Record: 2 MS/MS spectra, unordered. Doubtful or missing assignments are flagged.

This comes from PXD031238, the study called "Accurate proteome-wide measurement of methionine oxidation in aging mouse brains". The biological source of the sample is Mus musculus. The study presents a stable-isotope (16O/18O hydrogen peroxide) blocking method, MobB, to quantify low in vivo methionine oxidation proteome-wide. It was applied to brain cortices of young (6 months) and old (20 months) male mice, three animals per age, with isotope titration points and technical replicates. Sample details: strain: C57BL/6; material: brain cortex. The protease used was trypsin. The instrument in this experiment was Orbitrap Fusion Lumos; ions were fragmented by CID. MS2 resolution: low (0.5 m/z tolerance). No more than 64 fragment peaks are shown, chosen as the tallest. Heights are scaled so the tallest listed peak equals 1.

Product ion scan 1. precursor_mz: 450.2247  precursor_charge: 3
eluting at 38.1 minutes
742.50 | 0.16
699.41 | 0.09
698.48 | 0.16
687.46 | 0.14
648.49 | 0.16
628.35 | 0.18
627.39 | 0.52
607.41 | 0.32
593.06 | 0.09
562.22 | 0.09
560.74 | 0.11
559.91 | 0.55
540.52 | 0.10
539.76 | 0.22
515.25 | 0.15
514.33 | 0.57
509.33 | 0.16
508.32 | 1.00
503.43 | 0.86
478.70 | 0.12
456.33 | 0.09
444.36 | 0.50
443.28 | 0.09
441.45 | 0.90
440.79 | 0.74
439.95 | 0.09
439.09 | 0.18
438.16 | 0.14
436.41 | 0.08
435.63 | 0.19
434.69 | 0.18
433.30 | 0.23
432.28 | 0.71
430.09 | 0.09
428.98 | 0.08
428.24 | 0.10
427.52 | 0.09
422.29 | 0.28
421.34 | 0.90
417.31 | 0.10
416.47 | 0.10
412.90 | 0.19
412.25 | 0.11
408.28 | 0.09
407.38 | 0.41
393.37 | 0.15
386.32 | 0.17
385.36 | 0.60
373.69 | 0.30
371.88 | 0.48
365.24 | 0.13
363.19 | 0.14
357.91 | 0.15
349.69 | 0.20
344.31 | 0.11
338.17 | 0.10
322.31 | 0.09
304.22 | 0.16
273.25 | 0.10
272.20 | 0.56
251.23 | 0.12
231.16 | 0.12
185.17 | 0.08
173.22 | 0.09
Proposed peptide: DDIGRNAVDAFR
Posterior probability: 99%
Error: -0.6 ppm
Assigned peaks:
322.31 → y2
393.37 → y3
508.32 → y4
607.41 → y5
503.43 → y9²⁺
559.91 → y10²⁺
231.16 → b2
742.50 → b7
371.88 → b7²⁺
421.34 → b8²⁺
478.70 → b9²⁺
514.33 → b10²⁺
304.22 → y2-H2O or y5²⁺
444.36 → precursor-H2O³⁺
509.33 → y4+i

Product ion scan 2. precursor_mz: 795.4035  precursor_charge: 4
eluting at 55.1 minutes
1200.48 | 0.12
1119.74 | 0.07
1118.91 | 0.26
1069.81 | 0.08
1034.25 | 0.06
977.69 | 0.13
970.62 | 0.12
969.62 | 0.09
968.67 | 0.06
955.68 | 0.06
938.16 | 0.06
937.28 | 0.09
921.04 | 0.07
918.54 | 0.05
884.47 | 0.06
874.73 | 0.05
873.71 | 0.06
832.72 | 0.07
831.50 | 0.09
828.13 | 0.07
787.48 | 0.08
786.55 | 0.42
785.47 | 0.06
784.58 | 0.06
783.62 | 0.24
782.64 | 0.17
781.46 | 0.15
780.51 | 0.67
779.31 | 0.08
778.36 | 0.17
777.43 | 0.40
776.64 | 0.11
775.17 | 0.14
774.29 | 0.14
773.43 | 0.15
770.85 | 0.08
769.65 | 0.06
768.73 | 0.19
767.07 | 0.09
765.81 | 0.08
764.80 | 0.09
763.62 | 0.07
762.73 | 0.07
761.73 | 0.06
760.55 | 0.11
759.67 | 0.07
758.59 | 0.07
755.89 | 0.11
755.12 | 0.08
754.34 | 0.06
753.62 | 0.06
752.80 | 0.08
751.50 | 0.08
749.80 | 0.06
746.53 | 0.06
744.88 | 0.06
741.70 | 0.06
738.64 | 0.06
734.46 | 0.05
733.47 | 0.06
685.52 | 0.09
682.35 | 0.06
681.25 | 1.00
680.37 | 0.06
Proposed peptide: LGVTADDVKNVIIWGNHSSTQYPDVNHAK
Posterior probability: 65%
Assigned peaks:
780.51 → y7
921.04 → y16²⁺
977.69 → y17²⁺
970.62 → y26³⁺
1118.91 → b21²⁺
1200.48 → b22²⁺
782.64 → b15-H2O²⁺
781.46 → y7+i